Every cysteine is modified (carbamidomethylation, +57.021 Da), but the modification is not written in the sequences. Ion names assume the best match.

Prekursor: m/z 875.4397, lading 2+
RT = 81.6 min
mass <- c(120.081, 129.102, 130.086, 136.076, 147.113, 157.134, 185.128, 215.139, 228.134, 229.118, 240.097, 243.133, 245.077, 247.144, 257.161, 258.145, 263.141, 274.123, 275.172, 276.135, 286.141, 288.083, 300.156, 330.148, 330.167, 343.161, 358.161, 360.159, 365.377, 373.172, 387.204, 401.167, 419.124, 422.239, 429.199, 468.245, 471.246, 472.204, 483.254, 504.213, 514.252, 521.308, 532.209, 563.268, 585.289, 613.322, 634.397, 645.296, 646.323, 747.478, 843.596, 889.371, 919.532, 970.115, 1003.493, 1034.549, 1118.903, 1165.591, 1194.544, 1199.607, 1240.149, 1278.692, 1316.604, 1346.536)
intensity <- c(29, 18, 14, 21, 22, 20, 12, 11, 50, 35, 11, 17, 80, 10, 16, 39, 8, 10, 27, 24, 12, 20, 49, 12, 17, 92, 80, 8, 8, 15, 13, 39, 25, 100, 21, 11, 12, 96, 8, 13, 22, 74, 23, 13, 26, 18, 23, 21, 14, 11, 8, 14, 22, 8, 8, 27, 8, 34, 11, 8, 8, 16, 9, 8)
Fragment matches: 147.113 = y1 +K | 275.172 = y2 +Q | 422.239 = y3 +F | 521.308 = y4 +V | 634.397 = y5 +I | 747.478 = y6 +I | 919.532 = y8 +GD | 1034.549 = y9 +D | 1165.591 = y10 +M | 228.134 = b2 +(+43.01)-AL | 343.161 = b3 +D | 472.204 = b4 +E | 585.289 = b5 +L | 129.102 = y1-H2O | 130.086 = y1-NH3 | 257.161 = y2-H2O | 258.145 = y2-NH3 | 215.139 = internal EL-CO | 229.118 = internal LD | 243.133 = internal EL | 245.077 = internal DE | 247.144 = internal VF | 276.135 = internal FQ | 286.141 = internal GDI | 288.083 = internal DGD | 358.161 = internal LDE | 360.159 = internal LMD | 401.167 = internal DGDI | 419.124 = internal MDGD | 471.246 = internal LDEL | 120.081 = imm F
Peptide matches: {"(+43.01)-ALDELMDGDIIVFQK": "99%"}
PTMs: carbamylation on the N-terminus | Formula: C77H124N18O26S | Precursor error: -0.4 ppm | Matched intensity: 70% | Bond coverage: 12 of 14 | Observed mass: 1748.865 Da | Stretches of unproven order: A1-L2, G8-D9

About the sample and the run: Taxonomy: Homo sapiens. Recorded for this sample: clinical group: histologically normal; time: adult; material: monocytes; extract: basic reversed-phase peptide fractionation; method: basic reversed-phase fractionation, LTQ Orbitrap Elite; fraction: 15. The digesting enzyme was trypsin. Ion dissociation was performed by HCD.